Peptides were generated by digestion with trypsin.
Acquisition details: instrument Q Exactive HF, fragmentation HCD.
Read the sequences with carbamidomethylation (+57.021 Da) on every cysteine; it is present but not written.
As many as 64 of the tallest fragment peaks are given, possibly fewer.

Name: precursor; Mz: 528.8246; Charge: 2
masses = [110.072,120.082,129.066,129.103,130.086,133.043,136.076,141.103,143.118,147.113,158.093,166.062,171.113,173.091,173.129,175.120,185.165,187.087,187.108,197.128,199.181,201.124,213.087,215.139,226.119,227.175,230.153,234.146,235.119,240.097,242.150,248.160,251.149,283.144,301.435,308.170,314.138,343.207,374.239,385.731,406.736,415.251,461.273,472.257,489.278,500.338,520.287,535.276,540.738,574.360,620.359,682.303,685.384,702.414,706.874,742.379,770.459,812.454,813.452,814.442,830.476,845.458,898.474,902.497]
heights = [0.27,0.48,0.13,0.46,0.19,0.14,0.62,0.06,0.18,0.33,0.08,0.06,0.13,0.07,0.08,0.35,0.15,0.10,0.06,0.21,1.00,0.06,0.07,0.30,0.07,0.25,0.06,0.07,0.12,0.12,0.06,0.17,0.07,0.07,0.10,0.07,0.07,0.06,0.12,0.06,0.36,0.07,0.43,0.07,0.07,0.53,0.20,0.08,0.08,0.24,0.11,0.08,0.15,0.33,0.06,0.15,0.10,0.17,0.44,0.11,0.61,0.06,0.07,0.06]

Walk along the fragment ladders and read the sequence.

Precursor m/z 528.8246, charge 2+, neutral mass 1055.635 Da.

y ladder, read from the C-terminal end, beginning with water plus a proton (19.018):
y1 147.113: +128.095 = K
y(n) 374.239: +227.126 = possibly A + R, or L/I + N, or Q + V (order not shown)
y(n) 461.273: +87.034 = S
y(n) 574.360: +113.087 = L/I
y(n) 702.414: +128.054 = Q
y(n) 830.476: +128.062 = Q
From the last y ion up to MH+: 226.17 = possibly L/I + L/I

That gives [226.17]QQLS[227.126]K; these steps do not settle the rest. Mass does not tell L from I, so L stands for either.

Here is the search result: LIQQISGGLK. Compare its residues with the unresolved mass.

LI accounts for the 226.17 gap (calc. 226.168).
GGL accounts for the 227.126 gap (calc. 227.127).
Its calculated mass is 1055.634 Da, and the precursor gives 1055.635.

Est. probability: 99%
Assigned peaks:
ion	m/z
y1	147.113
y4	374.239
y5	461.273
y6	574.360
y7	702.414
y8	830.476
b2	227.175
y1-H2O	129.103
y1-NH3	130.086
y7-NH3	685.384
y8-H2O	812.454
y8-NH3	813.452
y8-H2O 2+	406.736
a2	199.181